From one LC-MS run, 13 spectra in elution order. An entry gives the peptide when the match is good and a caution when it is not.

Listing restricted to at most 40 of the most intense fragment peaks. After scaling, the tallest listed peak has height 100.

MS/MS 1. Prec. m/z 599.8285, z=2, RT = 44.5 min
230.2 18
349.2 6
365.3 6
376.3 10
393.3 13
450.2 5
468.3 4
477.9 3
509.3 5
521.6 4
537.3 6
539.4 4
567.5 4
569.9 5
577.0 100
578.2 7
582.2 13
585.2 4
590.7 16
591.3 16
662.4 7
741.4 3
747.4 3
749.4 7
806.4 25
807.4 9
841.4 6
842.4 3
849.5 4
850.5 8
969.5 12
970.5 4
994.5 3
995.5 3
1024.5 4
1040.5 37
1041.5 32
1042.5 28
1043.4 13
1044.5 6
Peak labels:
y1 +K[+229.1629]: 376.3
y5: 662.4
y6 +S: 749.4
y7 +G: 806.4
b1 +[+229.1629]-Y: 393.3
b2 +G: 450.2
b3 +S: 537.3
a1: 365.3
a3: 509.3
parent-H2O(2+): 590.7
y7 13C: 807.4
Top hit: [+229.1629]-YGSGGGS[+27.9949]K[+229.1629] (prob. 80%) or anything else (prob. 20%)

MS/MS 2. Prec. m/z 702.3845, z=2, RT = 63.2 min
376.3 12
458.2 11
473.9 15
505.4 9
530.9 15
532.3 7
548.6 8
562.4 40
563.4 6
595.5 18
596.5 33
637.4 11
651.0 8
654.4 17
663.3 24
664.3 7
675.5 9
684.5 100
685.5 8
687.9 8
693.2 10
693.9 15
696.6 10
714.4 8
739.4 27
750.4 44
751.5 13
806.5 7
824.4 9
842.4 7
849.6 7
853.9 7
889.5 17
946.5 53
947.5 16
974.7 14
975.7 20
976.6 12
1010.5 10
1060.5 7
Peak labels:
y1 +K[+229.1629]: 376.3
y2 +E: 505.4
y3 +G: 562.4
y4 +T: 663.3
y5 +S: 750.4
y6 +V: 849.6
y7 +P: 946.5
y7(2+): 473.9
y8 +N: 1060.5
y8(2+): 530.9
y9(2+) +E: 595.5
b4: 458.2
b6 +PV: 654.4
b8 +ST: 842.4
b8-H2O: 824.4
b10-H2O: 1010.5
parent-H2O(2+): 693.2
y3 13C: 563.4
y4 13C: 664.3
y5 13C: 751.5
y7 13C: 947.5
Top hit: ITENPVSTGEK[+229.1629] (prob. 99%)
Modifications: a TMT 6/10/11-plex tag on K11; Chemical formula: C57[13C]4H103N14[15N]O22; Monoisotopic mass: 1402.7507 Da; Precursor error: +2.7 ppm; Share of listed intensity explained: 51%; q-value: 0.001; From protein: ICOS ligand (ICOSLG, O75144)

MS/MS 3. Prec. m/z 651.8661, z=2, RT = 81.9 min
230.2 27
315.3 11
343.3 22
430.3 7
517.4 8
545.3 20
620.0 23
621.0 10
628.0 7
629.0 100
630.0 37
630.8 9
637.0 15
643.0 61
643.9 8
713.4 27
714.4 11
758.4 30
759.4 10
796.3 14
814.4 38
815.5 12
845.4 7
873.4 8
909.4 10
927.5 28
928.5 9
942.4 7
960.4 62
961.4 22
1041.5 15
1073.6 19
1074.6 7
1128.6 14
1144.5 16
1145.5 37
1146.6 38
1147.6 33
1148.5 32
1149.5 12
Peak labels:
y7: 758.4
y8 +S[+27.9949]: 873.4
y9 +S: 960.4
b1 +[+229.1629]-L: 343.3
b2 +S: 430.3
b3 +S[+27.9949]: 545.3
b5 +PA: 713.4
b6 +T: 814.4
b7 +L: 927.5
b8 +N: 1041.5
b9 +S: 1128.6
y9-H2O: 942.4
b6-H2O: 796.3
b7-H2O: 909.4
a1: 315.3
a3: 517.4
parent-H2O(2+): 643.0
b5 13C: 714.4
y7 13C: 759.4
b6 13C: 815.5
b7 13C: 928.5
y9 13C: 961.4
Top hit: [+229.1629]-LSS[+27.9949]PATLNSR (prob. 85%) or [+229.1629]-LS[+27.9949]SPATLNSR (prob. 5%)
Too few site-determining ions to place the modification firmly.
Modifications: a TMT 6/10/11-plex tag on the N-terminus and formylation on S3; Chemical formula: C52[13C]4H96N15[15N]O19; Monoisotopic mass: 1301.7142 Da; Precursor error: +2.6 ppm; Share of listed intensity explained: 50%; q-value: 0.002; From protein: Trypsin (P00761)

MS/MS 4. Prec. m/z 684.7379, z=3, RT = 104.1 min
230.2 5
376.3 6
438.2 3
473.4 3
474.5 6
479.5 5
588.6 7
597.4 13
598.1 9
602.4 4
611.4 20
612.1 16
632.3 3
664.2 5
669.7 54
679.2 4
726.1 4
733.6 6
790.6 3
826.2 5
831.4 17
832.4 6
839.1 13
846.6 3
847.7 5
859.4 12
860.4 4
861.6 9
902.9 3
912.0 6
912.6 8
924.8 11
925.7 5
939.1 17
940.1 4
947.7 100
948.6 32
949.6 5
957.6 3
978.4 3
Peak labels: no assignments
Top hit: none found

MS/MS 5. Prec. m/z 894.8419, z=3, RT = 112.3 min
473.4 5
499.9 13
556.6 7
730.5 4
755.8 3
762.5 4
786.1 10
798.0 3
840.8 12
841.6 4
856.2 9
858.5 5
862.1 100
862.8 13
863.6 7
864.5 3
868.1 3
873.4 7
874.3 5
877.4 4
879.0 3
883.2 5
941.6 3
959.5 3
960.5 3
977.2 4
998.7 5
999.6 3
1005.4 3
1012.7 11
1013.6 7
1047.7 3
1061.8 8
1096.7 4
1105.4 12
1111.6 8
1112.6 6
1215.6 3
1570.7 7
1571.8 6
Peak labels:
y2 +PK[+229.1629]: 473.4
y5 +GLS: 730.5
y7 +GA: 858.5
y8 +T: 959.5
y11 +GAQ: 1215.6
y14 +PEE: 1570.7
y14(2+): 786.1
y17(2+) +VHI: 960.5
b8: 998.7
b8(2+): 499.9
b9 +I: 1111.6
b9(2+): 556.6
b14(2+): 798.0
b15(2+) +Q: 862.1
b19(2+): 1005.4
b20(2+) +L: 1061.8
b21(2+) or y20-H2O(2+): 1105.4
b8 13C: 999.6
b9 13C: 1112.6
y14 13C: 1571.8
Top hit: [+229.1629]-AGPPPLVHIPEEGAQTGAGLSPK[+229.1629] at M+1 (prob. 99%)
Modifications: a TMT 6/10/11-plex tag on the N-terminus and a TMT 6/10/11-plex tag on K23; Chemical formula: C115[13C]8H199N29[15N]2O35; Monoisotopic mass: 2680.4954 Da; Share of listed intensity explained: 66%; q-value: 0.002; From protein: Phospholipid phosphatase-related protein type 3 (PLPPR3, Q6T4P5)

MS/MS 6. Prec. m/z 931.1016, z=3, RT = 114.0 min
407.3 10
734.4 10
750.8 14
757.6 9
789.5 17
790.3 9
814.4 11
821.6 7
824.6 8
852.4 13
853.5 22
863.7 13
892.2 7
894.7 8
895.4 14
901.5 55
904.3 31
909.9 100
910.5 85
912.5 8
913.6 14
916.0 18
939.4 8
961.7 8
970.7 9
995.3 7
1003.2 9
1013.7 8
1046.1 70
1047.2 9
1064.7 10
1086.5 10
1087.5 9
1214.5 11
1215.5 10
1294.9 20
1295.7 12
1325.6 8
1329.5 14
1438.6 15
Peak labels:
y8: 852.4
y9 +S: 939.4
y10 +F: 1086.5
y11 +Q: 1214.5
y12 +D: 1329.5
y19(2+): 1064.7
b6: 912.5
b7 +T: 1013.7
b10 +LQA: 1325.6
b12(2+) +HD: 789.5
b13(2+) +Q: 853.5
b15(2+) +FS: 970.7
b7-H2O: 995.3
b15-H2O(2+): 961.7
y11 13C: 1215.5
Top hit: [+229.1629]-AM[+15.9949]TDTFTLQAHDQFSPFS[+27.9949]SSSGR (prob. 10%) or [+229.1629]-AM[+15.9949]TDTFTLQAHDQFSPFSS[+27.9949]SSGR (prob. 10%) or [+229.1629]-AM[+15.9949]TDTFTLQAHDQFSPFSSS[+27.9949]SGR (prob. 10%) or [+229.1629]-AM[+15.9949]TDTFTLQAHDQFSPFSSSS[+27.9949]GR (prob. 10%) or anything else (prob. 60%)
Too few site-determining ions to place the modification firmly.

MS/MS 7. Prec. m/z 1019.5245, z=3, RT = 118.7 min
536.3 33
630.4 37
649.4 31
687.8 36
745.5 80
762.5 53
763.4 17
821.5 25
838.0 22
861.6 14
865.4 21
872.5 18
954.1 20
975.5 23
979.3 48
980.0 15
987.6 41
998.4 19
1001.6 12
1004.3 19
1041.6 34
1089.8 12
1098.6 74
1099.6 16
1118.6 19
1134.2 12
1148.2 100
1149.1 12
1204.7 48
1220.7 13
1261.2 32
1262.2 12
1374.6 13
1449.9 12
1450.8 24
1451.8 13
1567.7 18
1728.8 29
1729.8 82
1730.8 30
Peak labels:
y2 +C[+57.0215]K[+229.1629]: 536.3
y3 +I: 649.4
y4 +L: 762.5
y5 +V: 861.6
y6 +N: 975.5
y11: 1567.7
y17(2+): 1118.6
y18(3+) +K[+229.1629]: 865.4
b3 +[+229.1629]-FSK[+229.1629]: 821.5
b7(2+): 630.4
b8 +D: 1374.6
b8(2+): 687.8
b9(2+) +D: 745.5
b11(2+) +AN: 838.0
b14(2+) +S[+27.9949]YE: 1041.6
b15(2+) +N: 1098.6
b16(2+) +V: 1148.2
b17(2+) +L: 1204.7
b18(2+) +I: 1261.2
b15-H2O(2+) or b15-NH3(2+): 1089.8
y4 13C: 763.4
Top hit: [+229.1629]-FSK[+229.1629]PPEDDDANS[+27.9949]YENVLIC[+57.0215]K[+229.1629] (prob. 85%) or anything else (prob. 15%)
Modifications: a TMT 6/10/11-plex tag on the N-terminus, a TMT 6/10/11-plex tag on K3, formylation on S12, carbamidomethylation on C19 and a TMT 6/10/11-plex tag on K20; Chemical formula: C126[13C]12H213N28[15N]3O44S; Monoisotopic mass: 3055.5417 Da; Precursor error: +3.3 ppm; Share of listed intensity explained: 62%; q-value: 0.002; From protein: Linker for activation of T-cells family member 2 (LAT2, Q9GZY6)

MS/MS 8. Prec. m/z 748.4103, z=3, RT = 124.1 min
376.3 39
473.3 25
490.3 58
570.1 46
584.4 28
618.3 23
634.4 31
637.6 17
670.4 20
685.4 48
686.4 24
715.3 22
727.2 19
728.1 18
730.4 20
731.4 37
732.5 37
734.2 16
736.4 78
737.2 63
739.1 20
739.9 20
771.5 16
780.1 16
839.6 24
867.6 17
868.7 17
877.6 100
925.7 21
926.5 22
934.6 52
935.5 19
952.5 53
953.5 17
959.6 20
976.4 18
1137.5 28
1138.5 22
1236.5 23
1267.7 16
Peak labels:
y1 +K[+229.1629]: 376.3
y2 +N: 490.3
y3 +Q: 618.3
y6 +S[+27.9949]EN: 976.4
y10(2+): 731.4
y11(2+) +P: 780.1
b3 +[+229.1629]-IIQ: 584.4
b4 +T: 685.4
b6 +PG: 839.6
b7 +L: 952.5
b8(2+) +W: 570.1
b9 +E: 1267.7
b9(2+): 634.4
b13(2+): 877.6
b14(2+) +N: 934.6
y2-NH3: 473.3
y6-NH3: 959.6
b13-H2O(2+): 868.7
b14-H2O(2+): 925.7
b4 13C: 686.4
b7 13C: 953.5
Top hit: [+229.1629]-IIQTPGLWES[+27.9949]ENQNK[+229.1629] (prob. 90%)
Modifications: a TMT 6/10/11-plex tag on the N-terminus, formylation on S10 and a TMT 6/10/11-plex tag on K15; Chemical formula: C94[13C]8H161N23[15N]2O31; Monoisotopic mass: 2242.1999 Da; Precursor error: +4.1 ppm; Share of listed intensity explained: 59%; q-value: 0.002; From protein: Ras-related protein Rab-18 (RAB18, Q9NP72)

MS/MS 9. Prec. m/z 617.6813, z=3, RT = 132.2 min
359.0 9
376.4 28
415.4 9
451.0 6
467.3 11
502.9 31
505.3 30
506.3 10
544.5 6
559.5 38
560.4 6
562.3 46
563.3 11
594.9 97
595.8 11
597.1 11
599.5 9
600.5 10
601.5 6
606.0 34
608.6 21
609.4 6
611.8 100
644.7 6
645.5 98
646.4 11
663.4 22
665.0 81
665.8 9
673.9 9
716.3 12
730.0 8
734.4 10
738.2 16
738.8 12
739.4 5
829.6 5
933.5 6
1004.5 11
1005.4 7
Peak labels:
y1 +K[+229.1629]: 376.4
y2 +E: 505.3
y3 +G: 562.3
y4 +T: 663.4
y5 +A: 734.4
b6: 933.5
b6(2+): 467.3
b7 +A: 1004.5
b7(2+): 502.9
b8(2+) +L: 559.5
b9(2+) +A: 594.9
b10(2+) +T: 645.5
b11(2+) +G: 673.9
b12(2+) +E: 738.8
y5-H2O: 716.3
y6-H2O: 829.6
y6-H2O(2+): 415.4
y7-H2O(2+): 451.0
b11-H2O(2+): 665.0
parent-H2O(3+): 611.8
y2 13C: 506.3
y3 13C: 563.3
b7 13C: 1005.4
Top hit: [+229.1629]-T[+27.9949]VDNFVALATGEK[+229.1629] (prob. 85%) or anything else (prob. 15%)
Modifications: a TMT 6/10/11-plex tag on the N-terminus, formylation on T1 and a TMT 6/10/11-plex tag on K13; Chemical formula: C77[13C]8H137N17[15N]2O26; Monoisotopic mass: 1850.0191 Da; Precursor error: +1.6 ppm; Share of listed intensity explained: 79%; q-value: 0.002; From protein: Peptidyl-prolyl cis-trans isomerase B (PPIB, P23284)

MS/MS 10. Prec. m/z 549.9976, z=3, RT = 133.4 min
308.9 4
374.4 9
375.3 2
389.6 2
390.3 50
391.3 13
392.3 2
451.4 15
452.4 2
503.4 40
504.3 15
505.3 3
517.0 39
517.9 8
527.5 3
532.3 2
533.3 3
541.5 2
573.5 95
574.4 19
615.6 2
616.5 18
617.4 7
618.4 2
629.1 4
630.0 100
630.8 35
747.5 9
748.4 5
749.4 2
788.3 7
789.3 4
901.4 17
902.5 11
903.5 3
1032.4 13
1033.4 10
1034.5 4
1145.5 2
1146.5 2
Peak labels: no assignments
Top hit: no peptide assigned

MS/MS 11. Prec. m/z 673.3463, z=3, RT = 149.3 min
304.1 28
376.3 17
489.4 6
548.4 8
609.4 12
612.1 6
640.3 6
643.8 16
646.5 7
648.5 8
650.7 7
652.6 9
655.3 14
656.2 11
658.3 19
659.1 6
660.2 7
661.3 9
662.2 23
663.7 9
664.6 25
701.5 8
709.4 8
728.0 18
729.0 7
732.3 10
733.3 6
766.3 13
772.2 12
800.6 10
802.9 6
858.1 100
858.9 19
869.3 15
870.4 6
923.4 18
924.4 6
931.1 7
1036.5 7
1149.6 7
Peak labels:
y2 +ER: 304.1
y6: 732.3
y7 +H: 869.3
y9(2+) +II: 548.4
y11(2+) +VD: 655.3
b4: 709.4
b6 +VD: 923.4
b7 +I: 1036.5
b8 +I: 1149.6
b9(2+) +H: 643.8
b10(2+) +S[+27.9949]: 701.5
b12(2+) +VV: 800.6
b13(2+) +D: 858.1
y11-H2O(2+): 646.5
y6 13C: 733.3
y7 13C: 870.4
b6 13C: 924.4
Top hit: [+229.1629]-AYNMVDIIHS[+27.9949]VVDER (prob. 90%)
Modifications: a TMT 6/10/11-plex tag on the N-terminus and formylation on S10; Chemical formula: C85[13C]4H141N22[15N]O28S; Monoisotopic mass: 2017.0142 Da; Precursor error: +1.4 ppm; Share of listed intensity explained: 51%; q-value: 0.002; From protein: Propionyl-CoA carboxylase beta chain, mitochondrial (PCCB, P05166)

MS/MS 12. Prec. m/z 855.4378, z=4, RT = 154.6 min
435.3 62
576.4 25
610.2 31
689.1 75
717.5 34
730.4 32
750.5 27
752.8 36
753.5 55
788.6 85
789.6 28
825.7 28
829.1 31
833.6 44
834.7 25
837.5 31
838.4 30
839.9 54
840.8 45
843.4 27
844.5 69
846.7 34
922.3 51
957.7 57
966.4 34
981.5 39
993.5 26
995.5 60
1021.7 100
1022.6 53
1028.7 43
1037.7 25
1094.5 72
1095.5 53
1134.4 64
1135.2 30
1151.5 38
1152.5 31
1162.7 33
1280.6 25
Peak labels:
y3 +YPR: 435.3
y6 +DLS: 750.5
y13(2+): 730.4
y17(2+): 922.3
y18(2+) +A: 957.7
y20(2+) +GA: 1021.7
y23(2+) +PGA: 1134.4
b8: 981.5
b9 +L: 1094.5
b10 +G: 1151.5
b10(2+): 576.4
b16(2+): 788.6
b17-H2O(2+): 843.4
y10 or y24(2+): 1162.7
b9 13C: 1095.5
b10 13C: 1152.5
Top hit: [+229.1629]-TTC[+57.0215]SSGSALGPGAGAAQPSASPLEGLLDLSYPR at M+1 (prob. 90%)
Modifications: a TMT 6/10/11-plex tag on the N-terminus and carbamidomethylation on C3; Chemical formula: C143[13C]4H238N39[15N]O51S; Monoisotopic mass: 3416.7085 Da; Share of listed intensity explained: 46%; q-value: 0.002; From protein: CKLF-like MARVEL transmembrane domain-containing protein 7 (CMTM7, Q96FZ5)

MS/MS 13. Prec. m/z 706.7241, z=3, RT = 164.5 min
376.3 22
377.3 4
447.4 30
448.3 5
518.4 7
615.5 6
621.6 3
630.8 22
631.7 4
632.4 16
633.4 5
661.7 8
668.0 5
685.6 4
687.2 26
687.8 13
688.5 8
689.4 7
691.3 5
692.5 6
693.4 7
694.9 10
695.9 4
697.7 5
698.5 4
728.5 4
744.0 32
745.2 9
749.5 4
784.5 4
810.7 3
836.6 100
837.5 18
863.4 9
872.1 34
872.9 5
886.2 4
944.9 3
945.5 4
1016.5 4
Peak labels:
y1 +K[+229.1629]: 376.3
y2 +A: 447.4
y3 +A: 518.4
y4 +N: 632.4
b6: 945.5
b7 +A: 1016.5
b9(2+) +DE: 630.8
b10(2+) +L: 687.2
b11(2+) +I: 744.0
b13(2+) +NA: 836.6
b14(2+) +A: 872.1
y4-NH3: 615.5
y5-NH3: 728.5
y1 13C: 377.3
y2 13C: 448.3
y4 13C: 633.4
Top hit: [+229.1629]-T[+27.9949]IAEC[+57.0215]LADELINAAK[+229.1629] (prob. 80%) or anything else (prob. 20%)

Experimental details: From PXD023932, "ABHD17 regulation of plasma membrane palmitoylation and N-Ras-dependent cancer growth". The sample derives from Homo sapiens. The study characterises ABD957, a selective covalent inhibitor of ABHD17 depalmitoylases, and its effects on N-Ras and proteome-wide protein palmitoylation in NRAS-mutant acute myeloid leukemia cells. OCI-AML3 cells were treated with inhibitors (for example ABD957 or Palmostatin M) and metabolically labelled in situ with the alkyne fatty acid probe 17-ODYA. Labelled proteins were then enriched and quantified by LC-MS. The sample: strain: OCI-AML3; material: cells. Cleaved with trypsin. The peptide ions were fragmented by CID. Fragment m/z values are accurate only to about 0.5.